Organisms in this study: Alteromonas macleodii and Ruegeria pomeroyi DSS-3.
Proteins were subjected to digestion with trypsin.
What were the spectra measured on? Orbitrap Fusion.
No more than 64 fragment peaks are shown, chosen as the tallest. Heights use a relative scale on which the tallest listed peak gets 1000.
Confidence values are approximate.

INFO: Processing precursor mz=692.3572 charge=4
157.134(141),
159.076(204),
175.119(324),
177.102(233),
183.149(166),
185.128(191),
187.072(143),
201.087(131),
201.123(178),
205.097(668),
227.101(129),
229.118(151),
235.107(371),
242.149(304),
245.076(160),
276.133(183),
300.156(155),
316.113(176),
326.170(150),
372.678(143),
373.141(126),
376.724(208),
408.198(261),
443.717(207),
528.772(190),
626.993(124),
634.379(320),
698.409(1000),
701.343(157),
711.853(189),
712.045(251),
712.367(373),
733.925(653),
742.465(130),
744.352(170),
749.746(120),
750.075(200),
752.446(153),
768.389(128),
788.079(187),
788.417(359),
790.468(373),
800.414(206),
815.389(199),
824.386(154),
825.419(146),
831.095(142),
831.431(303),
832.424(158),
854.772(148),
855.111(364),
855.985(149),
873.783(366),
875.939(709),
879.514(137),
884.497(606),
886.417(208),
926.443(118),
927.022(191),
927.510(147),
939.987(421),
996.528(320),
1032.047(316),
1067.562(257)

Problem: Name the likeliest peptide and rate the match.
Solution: FGAEDLAALKSQIAERLEAEYAGASR - 99%

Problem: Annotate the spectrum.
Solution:
ion	m/z
y(1)	175.119
y(8)	824.386
y(13)++	711.853
y(14)++	768.389
y(15)++	832.424
y(16)++	875.939
y(17)++	939.987
y(17)+++	626.993
y(18)++	996.528
y(19)++	1032.047
y(20)++	1067.562
y(20)+++	712.045
y(21)+++	749.746
y(22)+++	788.079
y(23)+++	831.095
y(24)+++	854.772
y(25)+++	873.783
b(2)	205.097
b(3)	276.133
a(2)	177.102
internal DLA	300.156
internal AED	316.113
y(21)+++ iso1	750.075
y(22)+++ iso1	788.417
y(23)+++ iso1	831.431
y(24)+++ iso1	855.111

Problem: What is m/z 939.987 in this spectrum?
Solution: mz=939.987; ion=y(17)++; description=the last 17 residues (KSQIAERLEAEYAGASR), charge 2+

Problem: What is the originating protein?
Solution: Trigger factor (tig, Q5LR43, Ruegeria pomeroyi), residues 260 to 285.